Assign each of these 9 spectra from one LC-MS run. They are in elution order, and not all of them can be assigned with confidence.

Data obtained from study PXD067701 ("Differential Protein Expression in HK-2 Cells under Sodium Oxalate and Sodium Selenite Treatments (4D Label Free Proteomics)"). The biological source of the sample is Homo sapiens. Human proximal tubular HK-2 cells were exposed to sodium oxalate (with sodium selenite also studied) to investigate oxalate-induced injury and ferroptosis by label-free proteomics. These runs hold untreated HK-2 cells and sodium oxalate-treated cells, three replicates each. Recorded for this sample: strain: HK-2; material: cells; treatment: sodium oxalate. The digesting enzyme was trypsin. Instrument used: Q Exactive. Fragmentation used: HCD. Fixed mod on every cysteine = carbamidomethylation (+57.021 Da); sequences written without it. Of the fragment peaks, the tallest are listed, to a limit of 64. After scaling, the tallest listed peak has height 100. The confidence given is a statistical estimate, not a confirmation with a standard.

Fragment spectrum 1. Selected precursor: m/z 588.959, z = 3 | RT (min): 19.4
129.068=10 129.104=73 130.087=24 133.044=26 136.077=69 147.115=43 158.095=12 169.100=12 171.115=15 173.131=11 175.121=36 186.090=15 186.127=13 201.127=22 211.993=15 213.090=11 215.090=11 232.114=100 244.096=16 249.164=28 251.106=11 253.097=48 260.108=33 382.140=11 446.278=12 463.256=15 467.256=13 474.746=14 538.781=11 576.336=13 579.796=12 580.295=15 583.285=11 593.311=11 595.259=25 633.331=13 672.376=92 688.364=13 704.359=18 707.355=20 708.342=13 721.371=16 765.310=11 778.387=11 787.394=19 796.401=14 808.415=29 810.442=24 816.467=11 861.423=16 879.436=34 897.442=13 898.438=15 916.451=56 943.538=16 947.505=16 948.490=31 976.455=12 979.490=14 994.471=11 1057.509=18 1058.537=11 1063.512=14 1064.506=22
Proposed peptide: DHENVISCPHLGASTK
Confidence: 0.90
Assignments:
129.104	y1-H2O
130.087	y1-NH3
133.044	imm. C(cam)
147.115	y1
253.097	b2
382.140	b3
463.256	y5
576.336	y6
583.285	parent-NH3+++
595.259	b10++
708.342	b6
810.442	y8
1057.509	y10

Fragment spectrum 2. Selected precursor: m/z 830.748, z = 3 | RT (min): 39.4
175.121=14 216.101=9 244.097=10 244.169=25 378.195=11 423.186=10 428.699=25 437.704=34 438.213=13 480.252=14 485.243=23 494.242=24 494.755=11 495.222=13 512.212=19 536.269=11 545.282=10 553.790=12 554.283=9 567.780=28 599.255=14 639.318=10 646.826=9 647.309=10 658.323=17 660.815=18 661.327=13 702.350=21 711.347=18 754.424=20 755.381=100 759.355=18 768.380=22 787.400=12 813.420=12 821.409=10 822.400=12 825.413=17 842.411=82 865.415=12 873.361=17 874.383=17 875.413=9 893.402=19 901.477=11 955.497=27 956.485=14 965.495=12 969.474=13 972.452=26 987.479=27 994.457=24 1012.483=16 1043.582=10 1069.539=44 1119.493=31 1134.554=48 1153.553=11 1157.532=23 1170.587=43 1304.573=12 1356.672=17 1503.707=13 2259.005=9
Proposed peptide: NGGGHINHSIFWTNLSPNGGGEPK
Confidence: 0.90
Assignments:
216.101	internal TN
244.097	internal GGE
244.169	y2
378.195	y8++
423.186	b5
428.699	b9-H2O++
437.704	b9++
485.243	b10-H2O++
494.242	b10++
512.212	internal PNGGGE
536.269	b6
567.780	b11++
658.323	y7
660.815	b12++
702.350	b13-H2O++
711.347	b13++
755.381	y8
759.355	b14-H2O++
768.380	b14++
842.411	y9
955.497	y10
969.474	b10-H2O
987.479	b10
1069.539	y11
1134.554	b11
1153.553	y12-NH3
1170.587	y12
1356.672	y13

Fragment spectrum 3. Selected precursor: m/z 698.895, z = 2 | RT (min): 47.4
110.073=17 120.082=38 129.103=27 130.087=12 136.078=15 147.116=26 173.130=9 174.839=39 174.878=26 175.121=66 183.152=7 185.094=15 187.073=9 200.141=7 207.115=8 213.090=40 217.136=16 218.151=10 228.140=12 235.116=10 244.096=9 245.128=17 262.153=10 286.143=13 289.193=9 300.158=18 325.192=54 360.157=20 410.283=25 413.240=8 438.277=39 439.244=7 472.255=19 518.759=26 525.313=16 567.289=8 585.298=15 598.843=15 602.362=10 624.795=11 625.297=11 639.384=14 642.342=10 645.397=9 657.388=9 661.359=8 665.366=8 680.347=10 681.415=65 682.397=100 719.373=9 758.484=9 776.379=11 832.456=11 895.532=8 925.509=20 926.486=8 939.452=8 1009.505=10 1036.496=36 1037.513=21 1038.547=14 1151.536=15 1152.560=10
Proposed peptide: LADMAHISGLVAAK
Confidence: 0.90
Assignments:
110.073	imm. H
129.103	y1-H2O
130.087	y1-NH3
147.116	y1
200.141	y2-H2O
218.151	y2
289.193	y3
300.158	b3
642.342	y13++
645.397	y7
758.484	y8
895.532	y9
1009.505	b10

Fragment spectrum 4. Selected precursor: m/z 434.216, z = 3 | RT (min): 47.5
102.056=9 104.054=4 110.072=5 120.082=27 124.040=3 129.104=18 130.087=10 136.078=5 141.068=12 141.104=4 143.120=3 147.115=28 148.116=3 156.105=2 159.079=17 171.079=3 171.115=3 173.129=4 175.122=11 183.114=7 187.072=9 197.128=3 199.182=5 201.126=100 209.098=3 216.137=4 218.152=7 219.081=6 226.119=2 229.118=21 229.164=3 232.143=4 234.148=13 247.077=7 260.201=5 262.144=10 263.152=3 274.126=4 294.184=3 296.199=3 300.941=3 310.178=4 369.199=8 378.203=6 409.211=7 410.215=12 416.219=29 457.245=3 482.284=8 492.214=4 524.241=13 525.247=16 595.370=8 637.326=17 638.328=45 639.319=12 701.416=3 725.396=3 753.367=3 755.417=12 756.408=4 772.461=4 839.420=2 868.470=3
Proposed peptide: GEDMLCLLHGR
Confidence: 0.90
Assignments:
102.056	imm. E
104.054	imm. M
110.072	imm. H
159.079	a2
175.122	y1
187.072	b2
232.143	y2
369.199	y3
378.203	y6++
482.284	y4
595.370	y5
868.470	y7

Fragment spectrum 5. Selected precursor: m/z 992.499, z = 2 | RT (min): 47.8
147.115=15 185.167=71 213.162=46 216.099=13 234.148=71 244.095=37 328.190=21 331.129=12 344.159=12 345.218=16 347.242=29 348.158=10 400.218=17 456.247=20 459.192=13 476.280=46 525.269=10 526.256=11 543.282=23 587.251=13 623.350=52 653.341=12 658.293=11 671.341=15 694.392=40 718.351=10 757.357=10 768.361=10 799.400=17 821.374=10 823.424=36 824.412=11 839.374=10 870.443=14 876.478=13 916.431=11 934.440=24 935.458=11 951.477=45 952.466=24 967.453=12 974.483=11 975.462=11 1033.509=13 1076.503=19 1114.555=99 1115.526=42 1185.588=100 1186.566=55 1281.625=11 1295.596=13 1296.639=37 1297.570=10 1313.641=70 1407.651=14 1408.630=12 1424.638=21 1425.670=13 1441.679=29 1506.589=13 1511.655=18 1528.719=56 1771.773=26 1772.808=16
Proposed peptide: IVDQSQQAYQEAFEISK
Confidence: 0.99
Assignments:
147.115	y1
185.167	a2
213.162	b2
216.099	internal QS
234.148	y2
244.095	internal DQ
328.190	b3
331.129	internal DQS
344.159	internal QSQ
348.158	internal EAF
456.247	b4
476.280	y4
525.269	b5-H2O
526.256	b5-NH3
543.282	b5
623.350	y5
653.341	b6-H2O
671.341	b6
694.392	y6
799.400	b7
823.424	y7
870.443	b8
934.440	y8-NH3
951.477	y8
1033.509	b9
1114.555	y9
1185.588	y10
1296.639	y11-NH3
1313.641	y11
1441.679	y12
1528.719	y13

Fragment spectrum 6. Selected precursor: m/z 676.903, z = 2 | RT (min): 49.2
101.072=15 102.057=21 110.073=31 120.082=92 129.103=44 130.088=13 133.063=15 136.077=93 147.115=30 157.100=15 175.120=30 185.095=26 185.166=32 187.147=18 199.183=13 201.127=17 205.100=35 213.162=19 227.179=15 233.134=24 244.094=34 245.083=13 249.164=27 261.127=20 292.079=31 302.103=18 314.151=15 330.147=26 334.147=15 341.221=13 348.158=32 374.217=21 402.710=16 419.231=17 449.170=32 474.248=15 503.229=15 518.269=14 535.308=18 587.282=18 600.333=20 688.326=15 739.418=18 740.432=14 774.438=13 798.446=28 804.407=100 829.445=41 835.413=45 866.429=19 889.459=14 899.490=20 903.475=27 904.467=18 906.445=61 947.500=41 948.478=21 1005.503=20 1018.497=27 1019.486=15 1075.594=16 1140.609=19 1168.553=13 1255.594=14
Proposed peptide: LVAGITPTPLGEGK
Confidence: 0.80
Assignments:
102.057	imm. E
129.103	y1-H2O
130.088	y1-NH3
147.115	y1
185.166	a2
213.162	b2
341.221	b4
535.308	y11++
600.333	y6
798.446	y8
899.490	y9
1140.609	y12

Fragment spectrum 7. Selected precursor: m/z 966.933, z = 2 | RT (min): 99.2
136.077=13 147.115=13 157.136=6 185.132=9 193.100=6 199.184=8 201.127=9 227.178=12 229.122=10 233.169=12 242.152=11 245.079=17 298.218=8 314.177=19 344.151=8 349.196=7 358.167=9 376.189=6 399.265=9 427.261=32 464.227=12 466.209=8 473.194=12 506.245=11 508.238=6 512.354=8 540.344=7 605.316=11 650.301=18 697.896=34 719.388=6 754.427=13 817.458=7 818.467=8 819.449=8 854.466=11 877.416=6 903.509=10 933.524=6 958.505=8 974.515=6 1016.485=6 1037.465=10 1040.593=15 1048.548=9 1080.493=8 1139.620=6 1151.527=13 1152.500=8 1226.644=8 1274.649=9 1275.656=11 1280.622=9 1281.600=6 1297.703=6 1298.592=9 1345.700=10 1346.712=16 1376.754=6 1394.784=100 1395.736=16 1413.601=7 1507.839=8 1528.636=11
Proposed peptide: LAGYDDFNCNIWDAMK
Confidence: 0.90
Assignments:
136.077	imm. Y
147.115	y1
157.136	a2
185.132	b2
242.152	b3
349.196	y3
464.227	y4
650.301	y5
877.416	y7
1037.465	y8
1151.527	y9
1298.592	y10
1413.601	y11
1528.636	y12

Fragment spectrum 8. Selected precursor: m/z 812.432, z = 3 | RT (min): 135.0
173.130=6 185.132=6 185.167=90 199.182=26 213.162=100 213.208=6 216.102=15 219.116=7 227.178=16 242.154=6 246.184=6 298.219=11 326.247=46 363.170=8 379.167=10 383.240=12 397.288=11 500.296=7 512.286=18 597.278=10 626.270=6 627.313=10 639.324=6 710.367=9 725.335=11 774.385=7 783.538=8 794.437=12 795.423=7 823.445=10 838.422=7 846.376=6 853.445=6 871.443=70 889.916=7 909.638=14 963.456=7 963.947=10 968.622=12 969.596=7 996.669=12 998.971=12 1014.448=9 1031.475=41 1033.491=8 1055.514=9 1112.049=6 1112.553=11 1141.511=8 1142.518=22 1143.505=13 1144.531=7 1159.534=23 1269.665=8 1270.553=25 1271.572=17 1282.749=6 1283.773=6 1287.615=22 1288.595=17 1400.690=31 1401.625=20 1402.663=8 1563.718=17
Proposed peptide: LVLIAFSQYLQQCPFDEHVK
Confidence: 0.99
Assignments:
185.132	internal IA
185.167	a2
199.182	internal LI-CO
213.162	b2
219.116	internal AF
227.178	internal LI
242.154	internal LQ
246.184	y2
326.247	b3
363.170	internal FSQ
379.167	internal SQY
383.240	y3
397.288	internal VLIA
512.286	y4
627.313	y5
725.335	internal PFDEHV
774.385	y6
853.445	y7-H2O
871.443	y7
889.916	y14++
963.456	y15++
998.971	y16++
1014.448	y8-NH3
1031.475	y8
1055.514	y17++
1112.049	y18++
1112.553	y18++ iso1
1141.511	y9-H2O
1142.518	y9-NH3
1159.534	y9
1270.553	y10-NH3
1287.615	y10
1400.690	y11
1563.718	y12

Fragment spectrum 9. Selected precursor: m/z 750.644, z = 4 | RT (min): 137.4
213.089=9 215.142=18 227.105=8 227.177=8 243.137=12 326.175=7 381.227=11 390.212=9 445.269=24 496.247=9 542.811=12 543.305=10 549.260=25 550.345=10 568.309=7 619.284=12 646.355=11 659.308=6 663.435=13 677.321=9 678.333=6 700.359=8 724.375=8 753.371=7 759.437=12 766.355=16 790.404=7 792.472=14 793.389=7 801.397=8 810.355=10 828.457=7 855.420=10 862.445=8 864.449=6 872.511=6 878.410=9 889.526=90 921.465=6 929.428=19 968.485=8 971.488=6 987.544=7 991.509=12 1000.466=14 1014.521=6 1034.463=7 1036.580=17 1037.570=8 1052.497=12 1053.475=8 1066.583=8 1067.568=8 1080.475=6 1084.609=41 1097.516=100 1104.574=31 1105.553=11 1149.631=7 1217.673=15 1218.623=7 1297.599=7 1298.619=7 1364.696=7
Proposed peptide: EIAEAYLGK(carb)TVTNAVVTVPAYFNDSQR
Confidence: 0.40
Assignments:
215.142	a2
243.137	b2
390.212	y3
496.247	b5-H2O
549.260	y9++
619.284	y5
659.308	b6-H2O
677.321	b6
766.355	y6
790.404	b7
929.428	y7
991.509	y18++
1000.466	y8
1080.475	y9-NH3
1097.516	y9
1105.553	y20++
1218.623	b11
1297.599	y11